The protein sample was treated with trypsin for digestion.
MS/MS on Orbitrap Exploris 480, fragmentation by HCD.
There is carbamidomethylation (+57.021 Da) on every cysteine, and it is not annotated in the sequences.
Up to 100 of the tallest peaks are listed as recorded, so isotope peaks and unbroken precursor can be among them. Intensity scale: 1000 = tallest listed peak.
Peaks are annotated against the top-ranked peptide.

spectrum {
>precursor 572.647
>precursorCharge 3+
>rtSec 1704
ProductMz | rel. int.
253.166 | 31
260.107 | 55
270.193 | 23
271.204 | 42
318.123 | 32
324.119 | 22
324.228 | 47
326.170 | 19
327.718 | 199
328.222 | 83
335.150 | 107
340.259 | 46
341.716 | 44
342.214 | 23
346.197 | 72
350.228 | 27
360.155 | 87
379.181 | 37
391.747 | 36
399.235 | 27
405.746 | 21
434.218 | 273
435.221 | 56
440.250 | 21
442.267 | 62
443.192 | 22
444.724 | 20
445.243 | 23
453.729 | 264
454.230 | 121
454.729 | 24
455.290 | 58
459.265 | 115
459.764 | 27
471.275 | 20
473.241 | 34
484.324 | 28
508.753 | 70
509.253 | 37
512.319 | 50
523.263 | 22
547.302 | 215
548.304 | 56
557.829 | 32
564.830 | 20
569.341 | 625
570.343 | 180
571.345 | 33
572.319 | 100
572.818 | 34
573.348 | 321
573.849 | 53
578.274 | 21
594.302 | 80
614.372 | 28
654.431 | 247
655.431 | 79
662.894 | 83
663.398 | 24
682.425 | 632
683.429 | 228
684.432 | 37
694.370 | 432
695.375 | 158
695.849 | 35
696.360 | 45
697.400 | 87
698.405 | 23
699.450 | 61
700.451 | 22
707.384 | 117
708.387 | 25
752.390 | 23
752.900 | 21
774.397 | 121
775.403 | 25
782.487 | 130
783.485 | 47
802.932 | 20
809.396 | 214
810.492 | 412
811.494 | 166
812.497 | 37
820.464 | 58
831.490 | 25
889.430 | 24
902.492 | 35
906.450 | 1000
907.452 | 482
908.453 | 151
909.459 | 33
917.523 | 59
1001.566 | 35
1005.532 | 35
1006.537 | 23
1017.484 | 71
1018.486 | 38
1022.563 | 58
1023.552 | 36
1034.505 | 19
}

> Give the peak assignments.
335.15 (y_2); 434.22 (y_3); 547.30 (y_4); 694.37 (y_5); 809.40 (y_6); 906.45 (y_7); 453.73 (y_7^2+); 1034.51 (y_8); 270.19 (b_2); 399.24 (b_3); 512.32 (b_4); 569.34 (b_5); 682.43 (b_6); 341.72 (b_6^2+); 405.75 (b_7^2+); 1022.56 (b_9); 318.12 (y_2-NH3); 889.43 (y_7-NH3); 444.72 (y_7-H2O^2+); 1017.48 (y_8-NH3); 508.75 (y_8-H2O^2+); 594.30 (y_10-NH3^2+); 253.17 (b_2-NH3); 1005.53 (b_9-NH3); 484.32 (a_4); 654.43 (a_6); 260.11 (internal VC); 360.16 (internal PDF); 454.23 (internal IQPD); 473.24 (internal PDFL); 342.21 (b_6^2+ isotope); 435.22 (y_3 isotope); 509.25 (y_8-H2O^2+ isotope); 548.30 (y_4 isotope); 570.34 (b_5 isotope); 571.35 (b_5 2nd isotope); 655.43 (a_6 isotope); 683.43 (b_6 isotope); 684.43 (b_6 2nd isotope); 695.38 (y_5 isotope); 907.45 (y_7 isotope); 908.45 (y_7 2nd isotope); 909.46 (y_7 3rd isotope); 1006.54 (b_9-NH3 isotope); 1018.49 (y_8-NH3 isotope)

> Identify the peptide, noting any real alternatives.
LREIGIQPDFLVCR
Reliability: confident
Other candidates: none found

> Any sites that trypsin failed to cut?
1 left uncut: after R2.

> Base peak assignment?
m/z 906.450: y_7, the last 7 residues (PDFLVCR), charge 1+.

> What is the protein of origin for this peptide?
CTP synthase (pyrG, Q1DDB7), residues 201 to 214.

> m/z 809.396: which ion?
The peak at m/z 809.396 is assigned to y_6, which represents the last 6 residues (DFLVCR), charge 1+.